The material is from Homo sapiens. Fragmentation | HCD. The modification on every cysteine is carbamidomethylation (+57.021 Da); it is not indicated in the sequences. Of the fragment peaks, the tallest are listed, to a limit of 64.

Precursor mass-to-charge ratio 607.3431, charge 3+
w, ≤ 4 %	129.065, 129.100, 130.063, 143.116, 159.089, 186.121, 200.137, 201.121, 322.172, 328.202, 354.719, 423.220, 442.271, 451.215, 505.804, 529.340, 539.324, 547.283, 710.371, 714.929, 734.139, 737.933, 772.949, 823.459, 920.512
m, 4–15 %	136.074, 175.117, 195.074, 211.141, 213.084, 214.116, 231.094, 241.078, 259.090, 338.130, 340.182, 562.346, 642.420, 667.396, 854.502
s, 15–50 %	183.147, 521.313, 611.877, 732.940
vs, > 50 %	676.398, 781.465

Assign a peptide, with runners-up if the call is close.
EEPIEVIRPDIAALVR
Match confidence: 99%

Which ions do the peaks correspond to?
175.12: y1, 529.34: y5, 642.42: y6, 854.50: y8, 505.80: y9²⁺, 562.35: y10²⁺, 611.88: y11²⁺, 676.40: y12²⁺, 732.94: y13²⁺, 781.47: y14²⁺, 521.31: y14³⁺, 259.09: b2, 823.46: b15²⁺, 667.40: y12-H2O²⁺, 772.95: y14-NH3²⁺, 241.08: b2-H2O, 338.13: b3-H2O, 451.22: b4-H2O, 231.09: a2, 183.15: internal PI-CO, 211.14: internal PI, 213.08: internal PD, 322.17: internal EPI-H2O, 340.18: internal EPI